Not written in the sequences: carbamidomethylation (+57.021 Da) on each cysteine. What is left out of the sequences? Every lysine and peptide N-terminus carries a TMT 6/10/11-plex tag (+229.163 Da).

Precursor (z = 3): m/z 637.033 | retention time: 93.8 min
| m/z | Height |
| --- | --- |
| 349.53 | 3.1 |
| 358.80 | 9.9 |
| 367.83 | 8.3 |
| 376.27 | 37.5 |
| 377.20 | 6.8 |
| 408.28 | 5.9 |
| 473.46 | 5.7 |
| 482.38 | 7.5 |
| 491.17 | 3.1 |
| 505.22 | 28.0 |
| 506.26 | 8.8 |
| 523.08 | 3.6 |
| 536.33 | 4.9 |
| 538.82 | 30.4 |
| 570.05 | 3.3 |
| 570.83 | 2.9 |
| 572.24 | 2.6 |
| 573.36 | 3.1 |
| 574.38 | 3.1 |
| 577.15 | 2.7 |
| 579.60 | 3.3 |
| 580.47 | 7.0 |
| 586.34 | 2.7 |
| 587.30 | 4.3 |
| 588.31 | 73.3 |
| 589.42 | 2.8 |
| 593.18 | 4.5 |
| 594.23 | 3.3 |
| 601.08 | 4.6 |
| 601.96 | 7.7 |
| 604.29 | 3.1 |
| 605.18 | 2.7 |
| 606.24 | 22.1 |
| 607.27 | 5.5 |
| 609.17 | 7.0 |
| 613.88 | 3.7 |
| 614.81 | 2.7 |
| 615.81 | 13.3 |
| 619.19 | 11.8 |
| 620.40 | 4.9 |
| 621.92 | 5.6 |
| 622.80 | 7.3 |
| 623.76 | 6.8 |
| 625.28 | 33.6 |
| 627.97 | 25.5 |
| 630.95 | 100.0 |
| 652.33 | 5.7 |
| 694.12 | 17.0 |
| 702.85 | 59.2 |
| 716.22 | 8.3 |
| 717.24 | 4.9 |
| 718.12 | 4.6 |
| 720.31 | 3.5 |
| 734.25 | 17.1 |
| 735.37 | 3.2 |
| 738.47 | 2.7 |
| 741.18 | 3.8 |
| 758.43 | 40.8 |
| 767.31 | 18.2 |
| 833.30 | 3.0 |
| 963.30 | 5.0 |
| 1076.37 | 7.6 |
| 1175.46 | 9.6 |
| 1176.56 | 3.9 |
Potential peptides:
* MFVLNELVQTEK (confidence 99%)
Mods: only the fixed ones
Matched intensity: 60%
Cleavages seen: 7 of 11
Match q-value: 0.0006
Protein match: Kalirin (Kalrn, A2CG49)
Location: 1902-1913
Taxon: Mus musculus
Order not fixed by the main ion series: M1-L4, N5-E6
Fragment annotation: 367.83 y4^2, 376.27 y1, 377.20 y1 M+1, 505.22 y2, 506.26 y2 M+1, 588.31 b8^2, 606.24 y3, 630.95 precursor-H2O^3, 702.85 b10^2, 716.22 y4-H2O, 720.31 b4, 734.25 y4, 735.37 y4 M+1, 758.43 b11-H2O^2, 767.31 b11^2, 833.30 y5, 963.30 b6, 1076.37 b7, 1175.46 b8, 1176.56 b8 M+1

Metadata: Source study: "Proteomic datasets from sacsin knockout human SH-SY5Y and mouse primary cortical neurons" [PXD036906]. Taxon: Mus musculus. Peptides were generated by digestion with trypsin. Fragmentation mode: CID. The fragment scans are low resolution (about ±0.5 m/z).